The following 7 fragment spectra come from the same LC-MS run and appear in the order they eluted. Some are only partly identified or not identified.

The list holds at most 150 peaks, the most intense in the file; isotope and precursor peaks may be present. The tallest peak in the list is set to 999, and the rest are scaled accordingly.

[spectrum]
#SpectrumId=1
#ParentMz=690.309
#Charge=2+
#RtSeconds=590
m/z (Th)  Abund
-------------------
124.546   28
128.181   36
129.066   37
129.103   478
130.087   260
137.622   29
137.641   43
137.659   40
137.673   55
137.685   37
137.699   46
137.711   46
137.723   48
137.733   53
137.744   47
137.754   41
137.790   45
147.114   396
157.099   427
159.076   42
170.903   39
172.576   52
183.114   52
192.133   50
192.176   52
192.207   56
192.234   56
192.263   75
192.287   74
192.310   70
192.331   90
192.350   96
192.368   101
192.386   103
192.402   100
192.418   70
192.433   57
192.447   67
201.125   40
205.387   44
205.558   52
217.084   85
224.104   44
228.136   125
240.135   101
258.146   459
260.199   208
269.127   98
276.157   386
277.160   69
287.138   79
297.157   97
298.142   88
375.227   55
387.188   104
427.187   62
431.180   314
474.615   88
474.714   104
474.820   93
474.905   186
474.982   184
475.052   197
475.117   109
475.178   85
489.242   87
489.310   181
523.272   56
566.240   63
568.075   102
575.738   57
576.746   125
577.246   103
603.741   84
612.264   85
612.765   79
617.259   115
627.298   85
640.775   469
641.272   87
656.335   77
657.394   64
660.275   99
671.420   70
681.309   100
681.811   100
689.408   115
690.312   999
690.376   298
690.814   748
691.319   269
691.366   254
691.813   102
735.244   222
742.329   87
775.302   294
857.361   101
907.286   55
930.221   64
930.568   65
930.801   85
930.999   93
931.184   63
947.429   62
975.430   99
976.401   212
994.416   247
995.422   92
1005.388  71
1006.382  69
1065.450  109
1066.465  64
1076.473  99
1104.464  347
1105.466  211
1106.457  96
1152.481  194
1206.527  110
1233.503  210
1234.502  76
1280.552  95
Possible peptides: {"VGASAHDDSLEEK, carrying a sodium ion in place of a proton (+21.982 Da) at an undetermined site": 0.90}
What each peak is: [(147.114, "y1 +K"), (276.157, "y2 +E"), (427.187, "y3 +E[Cation:Na]"), (627.298, "y5 +SL"), (742.329, "y6 +D"), (857.361, "y7 +D"), (994.416, "y8 +H"), (1065.450, "y9 +A"), (1152.481, "y10 +S"), (576.746, "y10²⁺"), (612.264, "y11²⁺ +A"), (1280.552, "y12 +G"), (640.775, "y12²⁺"), (157.099, "b2 +VG"), (228.136, "b3 +A"), (523.272, "b6 +SAH"), (1104.464, "b11"), (1233.503, "b12 +E"), (617.259, "b12²⁺"), (130.087, "y1-NH3"), (258.146, "y2-H2O"), (976.401, "y8-H2O"), (603.741, "y11-NH3²⁺"), (297.157, "b4-H2O"), (129.103, "a2"), (1076.473, "a11"), (681.309, "prec-H2O²⁺"), (690.312, "prec²⁺"), (129.066, "internal GA"), (159.076, "internal AS"), (183.114, "internal SL-H2O"), (201.125, "internal SL"), (287.138, "internal GASA"), (431.180, "internal DDSL"), (277.160, "y2+i"), (577.246, "y10²⁺+i"), (612.765, "y11²⁺+i"), (641.272, "y12²⁺+i"), (681.811, "prec-H2O²⁺+i"), (690.814, "prec²⁺+i"), (691.319, "prec²⁺+2i"), (995.422, "y8+i"), (1105.466, "b11+i"), (1234.502, "b12+i")]

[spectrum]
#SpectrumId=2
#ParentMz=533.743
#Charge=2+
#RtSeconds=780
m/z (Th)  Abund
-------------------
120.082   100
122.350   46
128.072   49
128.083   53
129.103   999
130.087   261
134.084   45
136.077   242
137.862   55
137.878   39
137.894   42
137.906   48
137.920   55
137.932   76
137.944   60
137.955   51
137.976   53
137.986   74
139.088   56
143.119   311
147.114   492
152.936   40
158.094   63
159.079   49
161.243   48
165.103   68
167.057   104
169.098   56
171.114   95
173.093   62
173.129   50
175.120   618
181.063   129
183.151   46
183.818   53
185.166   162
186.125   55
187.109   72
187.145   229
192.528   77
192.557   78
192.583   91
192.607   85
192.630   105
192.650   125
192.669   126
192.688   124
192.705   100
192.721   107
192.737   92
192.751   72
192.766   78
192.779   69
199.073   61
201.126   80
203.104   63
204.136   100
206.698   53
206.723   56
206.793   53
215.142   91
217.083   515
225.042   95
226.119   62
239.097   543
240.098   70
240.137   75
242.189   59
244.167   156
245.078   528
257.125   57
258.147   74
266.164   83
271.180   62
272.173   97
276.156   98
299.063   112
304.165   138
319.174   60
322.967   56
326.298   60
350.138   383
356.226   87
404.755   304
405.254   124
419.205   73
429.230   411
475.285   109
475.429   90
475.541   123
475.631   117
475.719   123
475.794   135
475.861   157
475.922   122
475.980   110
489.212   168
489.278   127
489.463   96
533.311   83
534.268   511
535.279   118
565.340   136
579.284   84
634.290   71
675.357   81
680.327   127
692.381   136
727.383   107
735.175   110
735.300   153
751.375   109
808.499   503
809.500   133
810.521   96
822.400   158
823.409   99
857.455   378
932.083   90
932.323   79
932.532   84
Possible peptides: {"DEAATTW[Oxidation]EK": 0.75}
What each peak is: [(147.114, "y1 +K"), (276.156, "y2 +E"), (579.284, "y4 +TW[Oxidation]"), (680.327, "y5 +T"), (751.375, "y6 +A"), (822.400, "y7 +A"), (245.078, "b2 +DE"), (129.103, "y1-H2O"), (130.087, "y1-NH3"), (258.147, "y2-H2O"), (217.083, "a2"), (823.409, "y7+i")]

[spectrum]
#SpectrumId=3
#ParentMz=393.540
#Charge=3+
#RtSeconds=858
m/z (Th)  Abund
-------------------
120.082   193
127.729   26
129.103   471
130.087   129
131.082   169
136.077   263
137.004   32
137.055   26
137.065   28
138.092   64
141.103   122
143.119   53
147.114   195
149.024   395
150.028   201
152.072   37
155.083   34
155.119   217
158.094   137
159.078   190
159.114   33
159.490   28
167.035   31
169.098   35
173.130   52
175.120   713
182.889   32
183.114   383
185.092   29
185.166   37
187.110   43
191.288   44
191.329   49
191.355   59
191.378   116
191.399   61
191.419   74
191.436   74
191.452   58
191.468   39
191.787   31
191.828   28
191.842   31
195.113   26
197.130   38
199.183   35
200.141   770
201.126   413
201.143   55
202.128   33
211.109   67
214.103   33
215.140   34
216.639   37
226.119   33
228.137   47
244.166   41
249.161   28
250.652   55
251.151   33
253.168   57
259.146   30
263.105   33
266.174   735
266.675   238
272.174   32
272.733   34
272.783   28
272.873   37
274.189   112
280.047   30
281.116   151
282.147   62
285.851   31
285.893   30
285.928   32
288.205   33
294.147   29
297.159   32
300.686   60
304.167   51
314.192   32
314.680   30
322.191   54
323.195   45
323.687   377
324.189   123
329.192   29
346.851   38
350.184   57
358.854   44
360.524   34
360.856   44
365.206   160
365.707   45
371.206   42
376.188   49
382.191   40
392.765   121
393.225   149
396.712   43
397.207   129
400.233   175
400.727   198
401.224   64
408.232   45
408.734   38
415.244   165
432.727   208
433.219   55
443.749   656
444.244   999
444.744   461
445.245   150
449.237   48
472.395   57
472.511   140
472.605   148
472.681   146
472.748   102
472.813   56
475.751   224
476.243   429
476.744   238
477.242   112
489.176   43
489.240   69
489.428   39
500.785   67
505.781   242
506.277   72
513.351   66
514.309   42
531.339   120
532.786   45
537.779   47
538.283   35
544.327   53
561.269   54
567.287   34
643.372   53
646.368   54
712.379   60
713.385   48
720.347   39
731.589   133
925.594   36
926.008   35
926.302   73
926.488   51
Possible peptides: {"NLSAM[Oxidation]N[Deamidated]VTRR": 0.99}
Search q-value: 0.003
Order not fixed by the main ion series: T8-R9
What each peak is: [(175.120, "y1 +R"), (216.639, "y3²⁺ +TR"), (531.339, "y4 +V"), (266.174, "y4²⁺"), (646.368, "y5 +N[Deamidated]"), (323.687, "y5²⁺"), (397.207, "y6²⁺ +M[Oxidation]"), (432.727, "y7²⁺ +A"), (476.243, "y8²⁺ +S"), (532.786, "y9²⁺ +L"), (228.137, "b2 +NL"), (158.094, "y1-NH3"), (314.192, "y2-NH3"), (415.244, "y3-NH3"), (514.309, "y4-NH3"), (314.680, "y5-H2O²⁺"), (365.206, "y6-CH4SO²⁺"), (400.727, "y7-CH4SO²⁺"), (444.244, "y8-CH4SO²⁺"), (500.785, "y9-CH4SO²⁺"), (211.109, "b2-NH3"), (297.159, "b3-H2O"), (200.141, "a2"), (201.143, "a2+i"), (266.675, "y4²⁺+i"), (324.189, "y5²⁺+i"), (365.707, "y6-CH4SO²⁺+i"), (444.744, "y8-CH4SO²⁺+i"), (445.245, "y8-CH4SO²⁺+2i"), (476.744, "y8²⁺+i"), (477.242, "y8²⁺+2i")]

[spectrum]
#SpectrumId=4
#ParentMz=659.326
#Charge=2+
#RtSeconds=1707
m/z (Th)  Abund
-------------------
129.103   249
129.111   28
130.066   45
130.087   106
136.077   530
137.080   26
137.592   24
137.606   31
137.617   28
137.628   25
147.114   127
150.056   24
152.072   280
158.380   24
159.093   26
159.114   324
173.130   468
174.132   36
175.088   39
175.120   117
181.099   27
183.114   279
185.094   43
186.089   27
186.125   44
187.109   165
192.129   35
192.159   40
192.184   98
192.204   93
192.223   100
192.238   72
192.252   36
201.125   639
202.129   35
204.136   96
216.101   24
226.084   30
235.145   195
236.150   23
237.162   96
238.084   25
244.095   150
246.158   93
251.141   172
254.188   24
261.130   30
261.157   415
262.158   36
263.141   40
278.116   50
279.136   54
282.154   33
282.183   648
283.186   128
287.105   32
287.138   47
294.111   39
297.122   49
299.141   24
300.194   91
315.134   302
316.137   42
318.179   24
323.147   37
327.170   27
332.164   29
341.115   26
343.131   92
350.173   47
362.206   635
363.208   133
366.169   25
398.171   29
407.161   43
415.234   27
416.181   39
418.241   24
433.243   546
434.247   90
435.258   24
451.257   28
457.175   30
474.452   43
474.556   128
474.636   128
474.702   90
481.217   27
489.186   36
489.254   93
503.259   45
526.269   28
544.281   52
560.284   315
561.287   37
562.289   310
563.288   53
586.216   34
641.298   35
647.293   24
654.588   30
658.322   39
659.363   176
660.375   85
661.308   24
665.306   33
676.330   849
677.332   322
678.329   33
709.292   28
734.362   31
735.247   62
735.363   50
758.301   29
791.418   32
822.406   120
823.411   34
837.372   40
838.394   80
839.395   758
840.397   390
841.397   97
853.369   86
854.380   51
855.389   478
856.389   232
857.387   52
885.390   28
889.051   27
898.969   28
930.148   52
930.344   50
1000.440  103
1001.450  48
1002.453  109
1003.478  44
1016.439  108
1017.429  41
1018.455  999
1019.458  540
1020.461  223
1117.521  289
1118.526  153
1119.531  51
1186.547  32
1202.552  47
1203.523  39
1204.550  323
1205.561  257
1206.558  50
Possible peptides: unassigned

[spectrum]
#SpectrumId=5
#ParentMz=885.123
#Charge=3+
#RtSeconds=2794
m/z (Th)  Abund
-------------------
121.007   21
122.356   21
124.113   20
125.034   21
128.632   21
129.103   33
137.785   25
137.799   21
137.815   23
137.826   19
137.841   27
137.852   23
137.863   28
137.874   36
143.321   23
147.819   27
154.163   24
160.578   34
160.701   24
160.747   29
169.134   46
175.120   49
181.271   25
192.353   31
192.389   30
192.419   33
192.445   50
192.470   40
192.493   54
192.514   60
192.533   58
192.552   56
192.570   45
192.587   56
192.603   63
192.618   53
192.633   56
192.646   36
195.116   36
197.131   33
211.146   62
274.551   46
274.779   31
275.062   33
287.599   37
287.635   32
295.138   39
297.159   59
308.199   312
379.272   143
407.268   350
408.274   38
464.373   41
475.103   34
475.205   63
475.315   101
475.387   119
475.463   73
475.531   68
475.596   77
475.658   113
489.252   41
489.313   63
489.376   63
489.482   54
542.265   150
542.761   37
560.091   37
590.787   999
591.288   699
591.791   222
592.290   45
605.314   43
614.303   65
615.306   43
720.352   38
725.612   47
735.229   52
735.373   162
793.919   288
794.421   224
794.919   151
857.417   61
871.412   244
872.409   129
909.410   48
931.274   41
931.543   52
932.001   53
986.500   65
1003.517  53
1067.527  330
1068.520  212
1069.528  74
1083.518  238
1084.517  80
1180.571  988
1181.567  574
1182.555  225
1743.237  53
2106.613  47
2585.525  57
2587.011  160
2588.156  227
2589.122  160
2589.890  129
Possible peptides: {"PAQGLM[Oxidation]QEPVPPLVPPEHSELSER": 0.90}
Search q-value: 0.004
Order not fixed by the main ion series: P1-Q3, G4-M6, Q7-E8, P9-V10, P11-V14, P16-E17, S19-E23
What each peak is: [(175.120, "y1 +R"), (720.352, "y6"), (857.417, "y7 +H"), (1083.518, "y9 +PE"), (542.265, "y9²⁺"), (1180.571, "y10 +P"), (590.787, "y10²⁺"), (793.919, "y14²⁺"), (297.159, "b3 +PAQ"), (614.303, "b6 +GLM[Oxidation]"), (871.412, "b8 +QE"), (1067.527, "b10 +PV"), (169.134, "internal PV-CO"), (195.116, "internal PP"), (197.131, "internal PV"), (211.146, "internal PL"), (308.199, "internal PPL"), (407.268, "internal VPPL"), (408.274, "internal VPPL+i"), (542.761, "y9²⁺+i"), (591.288, "y10²⁺+i"), (591.791, "y10²⁺+2i"), (592.290, "y10²⁺+3i"), (615.306, "b6+i"), (794.421, "y14²⁺+i"), (794.919, "y14²⁺+2i"), (872.409, "b8+i"), (1084.517, "y9+i"), (1181.567, "y10+i")]

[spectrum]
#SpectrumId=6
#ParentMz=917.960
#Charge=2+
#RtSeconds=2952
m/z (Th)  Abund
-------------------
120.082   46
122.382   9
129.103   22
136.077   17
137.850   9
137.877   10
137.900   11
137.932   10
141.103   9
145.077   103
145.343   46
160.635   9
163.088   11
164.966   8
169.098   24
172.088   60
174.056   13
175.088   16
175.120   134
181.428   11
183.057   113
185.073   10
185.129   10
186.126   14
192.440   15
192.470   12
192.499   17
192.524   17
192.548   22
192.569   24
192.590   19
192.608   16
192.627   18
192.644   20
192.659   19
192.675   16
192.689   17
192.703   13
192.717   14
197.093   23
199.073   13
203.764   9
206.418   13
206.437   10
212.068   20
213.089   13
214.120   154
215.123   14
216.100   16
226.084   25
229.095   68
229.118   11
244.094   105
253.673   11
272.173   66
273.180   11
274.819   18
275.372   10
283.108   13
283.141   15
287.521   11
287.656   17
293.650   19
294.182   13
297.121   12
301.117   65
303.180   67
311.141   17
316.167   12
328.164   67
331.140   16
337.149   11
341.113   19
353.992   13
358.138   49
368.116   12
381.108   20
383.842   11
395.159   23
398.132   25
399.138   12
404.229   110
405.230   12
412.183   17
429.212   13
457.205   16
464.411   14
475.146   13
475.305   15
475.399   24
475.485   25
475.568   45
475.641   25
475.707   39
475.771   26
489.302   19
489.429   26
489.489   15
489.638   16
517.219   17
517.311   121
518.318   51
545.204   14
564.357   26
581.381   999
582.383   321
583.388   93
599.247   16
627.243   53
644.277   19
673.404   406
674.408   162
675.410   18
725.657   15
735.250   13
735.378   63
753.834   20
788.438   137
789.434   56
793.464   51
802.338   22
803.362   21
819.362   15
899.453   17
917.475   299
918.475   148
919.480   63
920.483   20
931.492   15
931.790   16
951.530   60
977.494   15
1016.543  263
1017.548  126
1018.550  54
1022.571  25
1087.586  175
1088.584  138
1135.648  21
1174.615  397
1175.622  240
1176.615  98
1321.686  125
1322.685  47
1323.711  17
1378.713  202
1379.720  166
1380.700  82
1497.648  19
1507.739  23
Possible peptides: {"VNNEGFSAVEDGVLTQR": 0.99}
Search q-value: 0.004
Order not fixed by the main ion series: V1-N2, V9-E10, G12-V13
What each peak is: [(175.120, "y1 +R"), (303.180, "y2 +Q"), (404.229, "y3 +T"), (517.311, "y4 +L"), (673.404, "y6 +GV"), (788.438, "y7 +D"), (1016.543, "y9 +VE"), (1087.586, "y10 +A"), (1174.615, "y11 +S"), (1321.686, "y12 +F"), (1378.713, "y13 +G"), (1507.739, "y14 +E"), (214.120, "b2 +VN"), (328.164, "b3 +N"), (457.205, "b4 +E"), (819.362, "b8"), (197.093, "b2-NH3"), (311.141, "b3-NH3"), (644.277, "b6-NH3"), (802.338, "b8-NH3"), (186.126, "a2"), (429.212, "a4"), (216.100, "internal NE-CO"), (226.084, "internal NE-H2O"), (229.095, "internal NN"), (244.094, "internal NE"), (283.108, "internal NEG-H2O"), (301.117, "internal NEG"), (358.138, "internal NNE"), (120.082, "immonium F"), (215.123, "b2+i"), (405.230, "y3+i"), (518.318, "y4+i"), (674.408, "y6+i"), (675.410, "y6+2i"), (1017.548, "y9+i"), (1018.550, "y9+2i"), (1088.584, "y10+i"), (1175.622, "y11+i"), (1322.685, "y12+i"), (1379.720, "y13+i")]

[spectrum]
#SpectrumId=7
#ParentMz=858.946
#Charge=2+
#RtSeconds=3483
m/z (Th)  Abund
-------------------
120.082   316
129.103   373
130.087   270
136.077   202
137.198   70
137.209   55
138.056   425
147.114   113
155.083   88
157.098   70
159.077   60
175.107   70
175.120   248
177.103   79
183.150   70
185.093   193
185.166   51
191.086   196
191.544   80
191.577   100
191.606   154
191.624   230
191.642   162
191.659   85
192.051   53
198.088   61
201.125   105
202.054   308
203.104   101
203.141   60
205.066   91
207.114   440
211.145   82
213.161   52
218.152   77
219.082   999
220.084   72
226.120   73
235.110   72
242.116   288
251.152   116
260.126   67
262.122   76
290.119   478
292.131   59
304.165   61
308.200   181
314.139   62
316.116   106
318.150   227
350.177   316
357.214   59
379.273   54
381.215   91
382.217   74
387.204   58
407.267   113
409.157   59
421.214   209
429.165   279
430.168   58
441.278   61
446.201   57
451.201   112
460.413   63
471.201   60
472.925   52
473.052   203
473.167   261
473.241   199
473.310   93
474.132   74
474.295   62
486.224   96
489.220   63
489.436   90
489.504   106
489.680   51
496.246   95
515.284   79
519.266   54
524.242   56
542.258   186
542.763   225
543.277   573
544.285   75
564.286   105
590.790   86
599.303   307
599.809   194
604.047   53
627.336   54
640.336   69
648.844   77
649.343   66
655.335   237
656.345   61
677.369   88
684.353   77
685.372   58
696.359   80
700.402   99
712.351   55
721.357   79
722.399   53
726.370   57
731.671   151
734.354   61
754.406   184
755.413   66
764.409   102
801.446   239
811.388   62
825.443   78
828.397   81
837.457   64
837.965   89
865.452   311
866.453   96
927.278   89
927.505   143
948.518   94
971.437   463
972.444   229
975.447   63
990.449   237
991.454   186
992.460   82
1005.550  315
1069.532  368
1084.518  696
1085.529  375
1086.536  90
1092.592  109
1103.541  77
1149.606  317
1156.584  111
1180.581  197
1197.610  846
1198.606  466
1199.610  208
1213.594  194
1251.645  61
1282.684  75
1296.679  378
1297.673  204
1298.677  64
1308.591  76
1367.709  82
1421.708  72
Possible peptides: {"KVDEAPSEDLLVAM[Oxidation]AL": 0.85}
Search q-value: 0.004
Order not fixed by the main ion series: K1-A5, S7-D9, A15-L16
What each peak is: [(203.141, "y2 +AL"), (350.177, "y3 +M[Oxidation]"), (421.214, "y4 +A"), (543.277, "b5"), (640.336, "b6 +P"), (971.437, "b9 +SED"), (486.224, "b9²⁺"), (1084.518, "b10 +L"), (542.763, "b10²⁺"), (1197.610, "b11 +L"), (599.303, "b11²⁺"), (1296.679, "b12 +V"), (648.844, "b12²⁺"), (1367.709, "b13 +A"), (684.353, "b13²⁺"), (357.214, "y4-CH4SO"), (1156.584, "y11-H2O"), (211.145, "b2-NH3"), (1180.581, "b11-NH3"), (590.790, "b11-NH3²⁺"), (515.284, "a5"), (290.119, "internal AM[Oxidation]A"), (316.116, "internal DEA"), (318.150, "internal VAM[Oxidation]"), (429.165, "internal PSED"), (655.335, "internal PSEDLL"), (430.168, "internal PSED+i"), (544.285, "b5+i"), (599.809, "b11²⁺+i"), (649.343, "b12²⁺+i"), (972.444, "b9+i"), (1085.529, "b10+i"), (1086.536, "b10+2i"), (1198.606, "b11+i"), (1199.610, "b11+2i"), (1297.673, "b12+i"), (1298.677, "b12+2i")]

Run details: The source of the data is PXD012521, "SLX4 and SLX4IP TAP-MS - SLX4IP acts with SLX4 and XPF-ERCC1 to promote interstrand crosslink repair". Organism of origin: Homo sapiens. Sample conditions: strain: HEK293T; material: cells; treatment: untreated; extract: tandem affinity purification (streptavidin and S-protein beads). Peptides were generated by digestion with trypsin. Acquisition: HCD on Q Exactive.